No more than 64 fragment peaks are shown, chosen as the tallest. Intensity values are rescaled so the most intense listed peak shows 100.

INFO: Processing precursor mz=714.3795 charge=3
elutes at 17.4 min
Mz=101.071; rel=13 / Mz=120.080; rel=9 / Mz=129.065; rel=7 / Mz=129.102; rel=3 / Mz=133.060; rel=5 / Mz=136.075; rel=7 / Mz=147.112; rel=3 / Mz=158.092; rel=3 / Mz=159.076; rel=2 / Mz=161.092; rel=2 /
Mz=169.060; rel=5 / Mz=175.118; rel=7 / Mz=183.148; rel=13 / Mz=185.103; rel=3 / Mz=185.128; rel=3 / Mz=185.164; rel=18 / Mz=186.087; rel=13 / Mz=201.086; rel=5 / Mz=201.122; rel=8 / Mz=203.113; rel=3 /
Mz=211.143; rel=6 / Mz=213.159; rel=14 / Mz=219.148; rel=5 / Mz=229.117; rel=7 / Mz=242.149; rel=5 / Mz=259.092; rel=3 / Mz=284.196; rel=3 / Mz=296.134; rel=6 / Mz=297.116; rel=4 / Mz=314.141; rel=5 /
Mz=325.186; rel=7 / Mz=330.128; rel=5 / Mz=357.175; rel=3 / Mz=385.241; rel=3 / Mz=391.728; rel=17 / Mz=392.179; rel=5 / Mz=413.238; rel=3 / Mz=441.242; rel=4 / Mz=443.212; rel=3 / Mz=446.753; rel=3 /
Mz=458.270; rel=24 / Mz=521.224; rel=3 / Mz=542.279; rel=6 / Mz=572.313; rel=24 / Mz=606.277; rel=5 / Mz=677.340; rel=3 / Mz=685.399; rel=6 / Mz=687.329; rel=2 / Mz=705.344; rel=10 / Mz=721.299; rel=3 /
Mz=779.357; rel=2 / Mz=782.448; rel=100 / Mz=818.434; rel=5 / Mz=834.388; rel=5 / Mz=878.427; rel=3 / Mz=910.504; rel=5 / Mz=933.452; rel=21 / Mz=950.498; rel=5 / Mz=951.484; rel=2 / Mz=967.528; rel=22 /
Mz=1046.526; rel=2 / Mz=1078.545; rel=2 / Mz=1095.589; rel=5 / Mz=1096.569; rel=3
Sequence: VLAEEYLDIQGQPINPSVR
ID confidence: 0.99
Alternative assignments: none
PTMs: none
Calculated monoisotopic mass: 2140.1164 Da
Share of listed intensity explained: 82%
Backbone bonds with an ion: 15 of 18
Protein: V-type proton ATPase subunit B (vatB, Q76NU1)
Protein positions: 121-139
Cleavage: one end was not made by the enzyme
Marked peaks:
101.071  immonium Q
136.075  immonium Y
158.092  y(1)-17
175.118  y(1)
183.148  int. PI-28
185.128  int. LA
185.164  a(2)
186.087  int. QG
201.086  int. AE
201.122  int. LD-28
211.143  int. PI
213.159  b(2)
229.117  int. LD
242.149  int. IQ
259.092  int. EE
284.196  b(3)
325.186  int. PIN
330.128  int. AEE
357.175  int. DIQ
385.241  a(4)
391.728  y(7)(2+)
392.179  int. YLD
413.238  b(4)
441.242  y(4)-17
443.212  int. LAEE
446.753  y(8)-18(2+)
458.270  y(4)
521.224  int. EYLD
542.279  b(5)
572.313  y(5)
685.399  y(6)
687.329  b(6)-18
705.344  b(6)
782.448  y(7)
818.434  b(7)
910.504  y(8)
933.452  b(8)
950.498  y(9)-17
967.528  y(9)
1095.589  y(10)

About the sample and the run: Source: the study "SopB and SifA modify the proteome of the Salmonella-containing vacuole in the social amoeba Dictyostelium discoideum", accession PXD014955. Species in the dataset: Dictyostelium discoideum and Salmonella enterica subsp. enterica serovar Typhimurium str. 14028S. The study asks how the Salmonella Typhimurium effectors SopB and SifA remodel the Salmonella-containing vacuole in the amoeba Dictyostelium discoideum. Fractions enriched in the vacuoles were isolated from amoebae infected with wild-type, sopB or sifA bacteria and analysed by gel-fractionated shotgun proteomics. Sample conditions: fraction: gel slice 5. The protein sample was treated with trypsin for digestion. Instrument: Q Exactive (fragmentation by HCD).